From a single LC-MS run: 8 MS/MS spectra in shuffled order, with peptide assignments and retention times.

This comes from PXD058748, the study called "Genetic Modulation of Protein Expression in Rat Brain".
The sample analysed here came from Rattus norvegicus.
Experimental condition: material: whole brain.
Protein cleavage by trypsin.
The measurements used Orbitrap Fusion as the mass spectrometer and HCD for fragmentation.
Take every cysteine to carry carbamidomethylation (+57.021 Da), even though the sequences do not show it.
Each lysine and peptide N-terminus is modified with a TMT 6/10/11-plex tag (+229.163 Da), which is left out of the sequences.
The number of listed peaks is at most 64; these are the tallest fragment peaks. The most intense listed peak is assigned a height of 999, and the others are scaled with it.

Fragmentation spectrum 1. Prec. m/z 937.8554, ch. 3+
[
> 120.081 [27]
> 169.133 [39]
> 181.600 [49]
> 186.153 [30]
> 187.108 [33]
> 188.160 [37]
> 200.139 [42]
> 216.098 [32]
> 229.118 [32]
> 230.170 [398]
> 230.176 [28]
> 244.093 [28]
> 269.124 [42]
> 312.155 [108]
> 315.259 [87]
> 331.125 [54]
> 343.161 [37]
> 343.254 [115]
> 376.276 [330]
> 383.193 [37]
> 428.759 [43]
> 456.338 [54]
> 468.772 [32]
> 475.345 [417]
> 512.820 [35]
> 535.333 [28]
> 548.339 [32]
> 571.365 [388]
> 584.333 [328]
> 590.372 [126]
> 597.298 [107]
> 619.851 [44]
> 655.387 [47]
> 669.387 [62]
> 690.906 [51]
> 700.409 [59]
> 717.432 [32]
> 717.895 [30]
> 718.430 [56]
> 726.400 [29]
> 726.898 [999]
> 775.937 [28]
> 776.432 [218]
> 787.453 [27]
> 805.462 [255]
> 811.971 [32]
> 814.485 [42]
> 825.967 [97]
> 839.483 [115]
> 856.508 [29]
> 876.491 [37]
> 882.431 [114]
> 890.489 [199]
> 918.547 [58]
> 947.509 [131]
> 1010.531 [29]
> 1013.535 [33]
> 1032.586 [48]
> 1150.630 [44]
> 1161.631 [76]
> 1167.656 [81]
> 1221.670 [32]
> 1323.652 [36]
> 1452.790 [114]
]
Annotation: 216.10: internal SQ, 229.12: internal LD, 230.17: cleaved tag, 244.09: internal EN, 312.16: internal PVD, 315.26: a1, 331.13: internal SQD, 343.16: internal VEN, 343.25: b1, 376.28: y1, 383.19: internal PVDA, 428.76: b5++, 456.34: b2, 468.77: b6-NH3++, 475.35: y2, 571.37: b3, 584.33: b8++, 590.37: y3, 619.85: b9++, 669.39: b10++, 700.41: b4, 717.90: b11-H2O++, 718.43: y4, 726.90: b11++, 776.43: b12++, 787.45: y5-H2O, 805.46: y5, 825.97: b13++, 839.48: b5-NH3, 856.51: b5, 890.49: b14++, 918.55: y6, 947.51: b15++, 1032.59: y7, 1150.63: b8-NH3, 1161.63: y8, 1167.66: b8, 1221.67: b9-NH3, 1452.79: b11
Peptide matches:
- ILDERPVDAVDVVENISQDVK	99%
Eluted at 59.9 min

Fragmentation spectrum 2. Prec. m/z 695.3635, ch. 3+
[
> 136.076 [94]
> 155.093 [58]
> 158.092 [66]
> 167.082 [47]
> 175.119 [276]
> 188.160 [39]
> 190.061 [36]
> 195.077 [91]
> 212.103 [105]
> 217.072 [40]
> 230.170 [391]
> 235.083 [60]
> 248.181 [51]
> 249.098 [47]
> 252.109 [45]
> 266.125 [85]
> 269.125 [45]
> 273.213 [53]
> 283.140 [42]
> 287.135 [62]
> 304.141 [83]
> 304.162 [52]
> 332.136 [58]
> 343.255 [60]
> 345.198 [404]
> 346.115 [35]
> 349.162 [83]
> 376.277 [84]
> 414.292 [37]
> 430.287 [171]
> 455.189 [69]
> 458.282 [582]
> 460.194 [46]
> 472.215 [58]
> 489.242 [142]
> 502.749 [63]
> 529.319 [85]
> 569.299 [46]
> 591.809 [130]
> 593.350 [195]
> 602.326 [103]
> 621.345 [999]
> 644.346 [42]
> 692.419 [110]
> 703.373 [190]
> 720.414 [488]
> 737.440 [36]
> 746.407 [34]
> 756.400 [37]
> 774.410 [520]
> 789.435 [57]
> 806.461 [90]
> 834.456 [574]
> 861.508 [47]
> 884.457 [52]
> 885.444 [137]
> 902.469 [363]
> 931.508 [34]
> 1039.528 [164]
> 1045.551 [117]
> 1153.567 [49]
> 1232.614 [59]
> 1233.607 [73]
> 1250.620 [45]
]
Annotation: 136.08: Imm-Y, 158.09: y1-NH3, 175.12: y1, 212.10: internal NP, 230.17: cleaved tag, 252.11: internal NH, 266.13: internal HQ, 287.14: y2-NH3, 304.16: y2, 345.20: b1, 349.16: internal PNH, 430.29: a2, 458.28: b2, 472.22: y4-NH3, 489.24: y4, 591.81: b8++, 593.35: a3, 602.33: y5, 621.35: b3, 692.42: a4, 703.37: y6, 720.41: b4, 756.40: y7-H2O, 774.41: y7, 806.46: a5, 834.46: b5, 884.46: y8-H2O, 885.44: y8-NH3, 902.47: y8, 931.51: b6, 1039.53: y9, 1045.55: b7, 1153.57: y10, 1232.61: y11-H2O, 1233.61: y11-NH3, 1250.62: y11
Peptide matches:
- DLYVNPNHQATLGQER	99%
Eluted at 24.7 min

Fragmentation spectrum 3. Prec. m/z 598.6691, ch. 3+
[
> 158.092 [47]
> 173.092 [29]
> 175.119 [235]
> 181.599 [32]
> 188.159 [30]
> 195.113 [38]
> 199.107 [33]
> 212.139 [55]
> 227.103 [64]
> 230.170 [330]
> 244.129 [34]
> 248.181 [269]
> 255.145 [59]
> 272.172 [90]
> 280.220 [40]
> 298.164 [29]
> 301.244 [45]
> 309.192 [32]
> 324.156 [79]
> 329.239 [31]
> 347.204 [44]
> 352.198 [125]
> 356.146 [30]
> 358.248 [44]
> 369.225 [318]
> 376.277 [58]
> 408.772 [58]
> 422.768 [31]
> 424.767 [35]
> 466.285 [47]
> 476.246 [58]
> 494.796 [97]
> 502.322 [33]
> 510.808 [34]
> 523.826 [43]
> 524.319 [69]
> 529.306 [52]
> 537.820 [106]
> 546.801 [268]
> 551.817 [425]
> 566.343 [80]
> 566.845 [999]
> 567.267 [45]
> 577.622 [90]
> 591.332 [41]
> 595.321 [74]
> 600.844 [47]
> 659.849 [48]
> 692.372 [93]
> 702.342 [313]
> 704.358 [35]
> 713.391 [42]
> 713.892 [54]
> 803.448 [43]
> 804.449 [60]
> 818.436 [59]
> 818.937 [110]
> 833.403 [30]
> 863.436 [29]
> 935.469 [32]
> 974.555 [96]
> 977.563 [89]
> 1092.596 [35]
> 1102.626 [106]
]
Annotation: 158.09: y1-NH3, 175.12: y1, 230.17: cleaved tag, 255.15: y2-NH3, 272.17: y2, 298.16: y5++, 324.16: internal PPE, 352.20: y3-NH3, 358.25: b2++, 369.23: y3, 422.77: b3++, 466.29: b4++, 494.80: b5++, 551.82: b6++, 595.32: y5, 692.37: y6, 713.39: b9++, 713.89: b9++ isotope, 863.44: y8, 1102.63: b6
Peptide matches:
- KQESGNPPEPPR	99%
Eluted at 12.9 min

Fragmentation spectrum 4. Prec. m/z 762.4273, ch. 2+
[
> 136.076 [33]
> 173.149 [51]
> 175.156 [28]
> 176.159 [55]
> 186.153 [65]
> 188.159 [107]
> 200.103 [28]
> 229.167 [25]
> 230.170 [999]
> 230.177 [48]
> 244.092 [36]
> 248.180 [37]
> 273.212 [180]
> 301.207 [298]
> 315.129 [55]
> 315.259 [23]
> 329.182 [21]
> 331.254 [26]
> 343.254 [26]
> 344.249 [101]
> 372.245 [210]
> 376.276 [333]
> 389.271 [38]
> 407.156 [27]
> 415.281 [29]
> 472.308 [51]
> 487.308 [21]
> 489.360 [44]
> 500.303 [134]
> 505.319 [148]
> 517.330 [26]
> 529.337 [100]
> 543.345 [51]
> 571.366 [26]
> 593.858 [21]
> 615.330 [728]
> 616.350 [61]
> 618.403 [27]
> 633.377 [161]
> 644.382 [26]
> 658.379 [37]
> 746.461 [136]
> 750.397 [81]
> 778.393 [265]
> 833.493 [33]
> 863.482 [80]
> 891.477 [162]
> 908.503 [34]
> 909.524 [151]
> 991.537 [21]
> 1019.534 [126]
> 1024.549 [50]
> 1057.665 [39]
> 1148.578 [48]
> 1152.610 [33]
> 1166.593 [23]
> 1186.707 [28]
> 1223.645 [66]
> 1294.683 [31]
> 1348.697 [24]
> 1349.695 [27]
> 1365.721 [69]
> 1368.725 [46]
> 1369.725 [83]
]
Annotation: 136.08: Imm-Y, 200.10: internal AQ, 230.17: cleaved tag, 244.09: internal QD, 273.21: a1, 301.21: b1, 315.13: internal AQD, 344.25: a2, 372.25: b2, 376.28: y1, 407.16: internal QDY, 472.31: a3, 487.31: y2-H2O, 500.30: b3, 505.32: y2, 615.33: b4, 616.35: y3-NH3, 633.38: y3, 746.46: y4, 750.40: a5, 778.39: b5, 863.48: a6, 891.48: b6, 909.52: y5, 991.54: a7, 1019.53: b7, 1024.55: y6, 1148.58: b8, 1152.61: y7, 1223.65: y8
Peptide matches:
- AAQDYLQEK	99%
Eluted at 27.9 min

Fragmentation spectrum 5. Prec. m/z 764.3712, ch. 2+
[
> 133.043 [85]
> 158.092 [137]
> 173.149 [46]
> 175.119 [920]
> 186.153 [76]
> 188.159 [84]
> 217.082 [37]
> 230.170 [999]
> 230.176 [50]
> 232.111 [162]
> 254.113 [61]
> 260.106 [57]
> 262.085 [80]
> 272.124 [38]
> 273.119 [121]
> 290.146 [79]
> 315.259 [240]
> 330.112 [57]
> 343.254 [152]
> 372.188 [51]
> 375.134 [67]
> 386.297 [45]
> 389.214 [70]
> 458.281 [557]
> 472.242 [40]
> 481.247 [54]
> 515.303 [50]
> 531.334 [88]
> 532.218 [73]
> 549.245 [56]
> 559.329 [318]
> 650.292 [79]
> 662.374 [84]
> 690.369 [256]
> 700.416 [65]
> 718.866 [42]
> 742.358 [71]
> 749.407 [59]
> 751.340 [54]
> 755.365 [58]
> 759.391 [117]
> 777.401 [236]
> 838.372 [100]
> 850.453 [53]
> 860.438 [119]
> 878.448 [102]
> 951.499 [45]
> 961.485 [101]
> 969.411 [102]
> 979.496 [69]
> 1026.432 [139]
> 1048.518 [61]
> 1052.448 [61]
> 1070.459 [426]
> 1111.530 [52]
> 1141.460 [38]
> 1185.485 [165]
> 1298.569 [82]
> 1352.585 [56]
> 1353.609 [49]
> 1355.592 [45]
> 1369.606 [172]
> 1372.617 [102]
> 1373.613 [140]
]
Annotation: 133.04: Imm-C(cam), 158.09: y1-NH3, 175.12: y1, 217.08: internal DT, 230.17: cleaved tag, 232.11: internal CV-CO, 260.11: internal CV, 262.09: internal TC, 273.12: y2-NH3, 290.15: y2, 315.26: a1, 343.25: b1, 372.19: y3-NH3, 375.13: internal CVD, 389.21: y3, 458.28: b2, 531.33: a3, 532.22: y4-NH3, 549.25: y4, 559.33: b3, 650.29: y5, 662.37: a4, 690.37: b4, 749.41: a5, 751.34: y6, 755.37: prec-H2O++, 759.39: b5-H2O, 777.40: b5, 838.37: y7, 850.45: a6, 860.44: b6-H2O, 878.45: b6, 951.50: a7, 961.49: b7-H2O, 969.41: y8, 979.50: b7, 1052.45: y9-H2O, 1070.46: y9, 1185.49: y10
Peptide matches:
- LDTMSTTCVDR	99%
Eluted at 26.9 min

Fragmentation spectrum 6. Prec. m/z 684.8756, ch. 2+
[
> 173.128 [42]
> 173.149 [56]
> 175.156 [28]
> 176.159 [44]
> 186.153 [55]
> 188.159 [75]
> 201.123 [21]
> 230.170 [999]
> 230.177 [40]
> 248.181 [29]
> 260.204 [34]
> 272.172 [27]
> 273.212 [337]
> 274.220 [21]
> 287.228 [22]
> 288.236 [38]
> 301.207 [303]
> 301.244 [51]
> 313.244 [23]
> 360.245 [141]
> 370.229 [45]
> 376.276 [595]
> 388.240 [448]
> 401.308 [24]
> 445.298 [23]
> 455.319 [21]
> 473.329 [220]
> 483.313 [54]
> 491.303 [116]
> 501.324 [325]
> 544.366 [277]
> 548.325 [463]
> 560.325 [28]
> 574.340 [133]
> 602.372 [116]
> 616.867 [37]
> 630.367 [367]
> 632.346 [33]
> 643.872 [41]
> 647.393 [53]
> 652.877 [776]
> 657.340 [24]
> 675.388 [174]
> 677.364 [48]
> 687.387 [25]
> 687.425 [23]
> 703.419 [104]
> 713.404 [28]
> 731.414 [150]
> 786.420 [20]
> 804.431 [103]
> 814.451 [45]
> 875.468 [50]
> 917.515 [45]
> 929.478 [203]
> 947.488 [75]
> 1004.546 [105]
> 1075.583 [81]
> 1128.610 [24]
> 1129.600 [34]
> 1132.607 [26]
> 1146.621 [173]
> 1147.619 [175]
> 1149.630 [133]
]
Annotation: 230.17: cleaved tag, 273.21: a1, 301.21: b1, 360.25: a2, 370.23: b2-H2O, 376.28: y1, 388.24: b2, 473.33: a3, 483.31: b3-H2O, 491.30: y2, 501.32: b3, 574.34: y3-CH4SO, 602.37: a4, 630.37: b4, 652.88: prec-CH4SO++, 675.39: y4-CH4SO, 703.42: a5, 713.40: b5-H2O, 731.41: b5, 804.43: y5-CH4SO, 814.45: b6-CH4SO, 917.52: y6-CH4SO, 929.48: b7-CH4SO, 1004.55: y7-CH4SO
Peptide matches:
- ASLETM[Oxidation]DK	99%
Eluted at 19.2 min

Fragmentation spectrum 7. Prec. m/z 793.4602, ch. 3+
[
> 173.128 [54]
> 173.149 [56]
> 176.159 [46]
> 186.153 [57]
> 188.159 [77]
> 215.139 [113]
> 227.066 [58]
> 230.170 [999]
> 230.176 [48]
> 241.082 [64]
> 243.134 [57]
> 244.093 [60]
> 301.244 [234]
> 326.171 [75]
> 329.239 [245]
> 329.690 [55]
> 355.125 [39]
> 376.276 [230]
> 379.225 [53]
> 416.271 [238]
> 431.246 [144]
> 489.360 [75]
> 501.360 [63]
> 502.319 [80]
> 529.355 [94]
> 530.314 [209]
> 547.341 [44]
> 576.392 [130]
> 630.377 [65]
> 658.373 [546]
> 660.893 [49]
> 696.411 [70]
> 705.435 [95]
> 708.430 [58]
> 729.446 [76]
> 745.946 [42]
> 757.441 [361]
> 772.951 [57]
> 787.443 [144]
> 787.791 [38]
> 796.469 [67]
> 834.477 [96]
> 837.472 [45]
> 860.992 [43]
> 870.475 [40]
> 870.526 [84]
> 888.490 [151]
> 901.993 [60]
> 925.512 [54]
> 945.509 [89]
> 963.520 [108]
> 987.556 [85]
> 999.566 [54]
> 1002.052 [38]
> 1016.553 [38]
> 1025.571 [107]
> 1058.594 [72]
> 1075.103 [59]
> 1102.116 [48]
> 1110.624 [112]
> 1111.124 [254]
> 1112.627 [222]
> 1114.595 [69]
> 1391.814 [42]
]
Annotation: 215.14: internal IE-CO, 230.17: cleaved tag, 243.13: internal IE, 301.24: a1, 329.24: b1, 376.28: y1, 416.27: b2, 489.36: y2, 501.36: a3, 529.36: b3, 576.39: y3, 660.89: y7++, 696.41: y8++, 705.44: y4, 708.43: b9++, 745.95: y9++, 772.95: b10++, 787.44: b5, 787.79: prec-NH3+++, 796.47: y10++, 834.48: y5, 837.47: b11++, 860.99: y11++, 870.48: b6-H2O, 888.49: b6, 901.99: b12++, 925.51: y12++, 945.51: b13++, 963.52: y6, 987.56: b7, 1002.05: b14++, 1025.57: y14++, 1058.59: b8, 1391.81: y8
Peptide matches:
- VSIEETVAKEEESLK	99%
Eluted at 47.5 min

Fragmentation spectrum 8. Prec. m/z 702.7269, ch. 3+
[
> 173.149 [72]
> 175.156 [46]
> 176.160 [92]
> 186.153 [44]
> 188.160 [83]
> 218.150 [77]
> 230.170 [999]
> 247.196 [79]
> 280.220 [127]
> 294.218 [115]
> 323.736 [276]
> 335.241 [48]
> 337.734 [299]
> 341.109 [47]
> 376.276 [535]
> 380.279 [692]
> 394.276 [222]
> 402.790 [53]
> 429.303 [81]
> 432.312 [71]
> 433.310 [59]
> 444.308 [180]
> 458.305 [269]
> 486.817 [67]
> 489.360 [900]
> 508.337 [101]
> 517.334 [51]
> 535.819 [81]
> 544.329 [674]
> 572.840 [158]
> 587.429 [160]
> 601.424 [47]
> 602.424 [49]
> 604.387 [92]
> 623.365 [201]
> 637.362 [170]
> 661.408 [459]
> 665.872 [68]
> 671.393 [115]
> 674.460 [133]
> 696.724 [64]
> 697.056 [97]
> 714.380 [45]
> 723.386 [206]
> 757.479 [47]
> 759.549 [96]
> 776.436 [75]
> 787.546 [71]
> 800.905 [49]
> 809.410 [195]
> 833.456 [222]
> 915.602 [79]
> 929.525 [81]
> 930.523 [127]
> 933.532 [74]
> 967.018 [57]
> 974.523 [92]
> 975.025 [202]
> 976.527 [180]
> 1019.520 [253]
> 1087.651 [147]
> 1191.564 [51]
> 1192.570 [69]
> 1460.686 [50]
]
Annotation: 230.17: cleaved tag, 294.22: b1++, 337.73: b2++, 376.28: y1, 394.28: b3++, 458.31: b4++, 486.82: b5++, 489.36: y2, 535.82: b6-NH3++, 544.33: b6++, 572.84: b7++, 587.43: b1, 604.39: y3, 637.36: b8++, 661.41: y4, 665.87: b9++, 674.46: b2, 696.72: prec-H2O+++, 697.06: prec-NH3+++, 714.38: b10-H2O++, 723.39: b10++, 759.55: a3, 776.44: y5, 787.55: b3, 809.41: b12++, 833.46: y6, 915.60: b4, 1019.52: y8, 1087.65: b6, 1191.56: y10, 1192.57: y10 isotope
Peptide matches:
- KSIQGDGEGDGDLK	99%
Eluted at 22.6 min